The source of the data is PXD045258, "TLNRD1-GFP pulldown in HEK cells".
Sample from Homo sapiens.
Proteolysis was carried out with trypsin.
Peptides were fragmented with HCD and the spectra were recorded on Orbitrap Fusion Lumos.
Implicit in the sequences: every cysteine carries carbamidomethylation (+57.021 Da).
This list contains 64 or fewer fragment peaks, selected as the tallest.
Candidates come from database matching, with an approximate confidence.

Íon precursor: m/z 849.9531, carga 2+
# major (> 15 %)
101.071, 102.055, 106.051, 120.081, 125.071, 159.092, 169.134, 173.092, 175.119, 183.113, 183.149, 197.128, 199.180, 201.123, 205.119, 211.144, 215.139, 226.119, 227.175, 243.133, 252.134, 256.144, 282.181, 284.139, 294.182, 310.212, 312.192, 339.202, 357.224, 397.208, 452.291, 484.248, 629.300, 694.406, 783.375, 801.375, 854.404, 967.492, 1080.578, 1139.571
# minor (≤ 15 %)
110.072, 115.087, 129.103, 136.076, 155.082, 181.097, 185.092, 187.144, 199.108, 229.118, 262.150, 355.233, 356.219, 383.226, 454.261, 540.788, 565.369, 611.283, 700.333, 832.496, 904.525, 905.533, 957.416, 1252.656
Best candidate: ATPLADMTPQLLLEVS
Posterior probability: 0.90
Not ruled out: none in contention
Calculated monoisotopic mass: 1697.8910 Da | Precursor error: +0.4 ppm | Protein: Talin rod domain-containing protein 1 (TLNRD1, Q9H1K6) | Protein positions: 169-184 | Species: Homo sapiens | Precursor neutral mass: 1697.892 Da | Termini: one end was not made by the enzyme
Matched peaks: {"101.071": "imm. Q", "102.055": "imm. E", "106.051": "y1+", "155.082": "b2-H2O+", "173.092": "b2+", "205.119": "y2+", "252.134": "b3-H2O+", "355.233": "a4+", "383.226": "b4+", "454.261": "b5+", "700.333": "b7+", "783.375": "b8-H2O+", "801.375": "b8+", "1139.571": "b11+", "1252.656": "b12+"}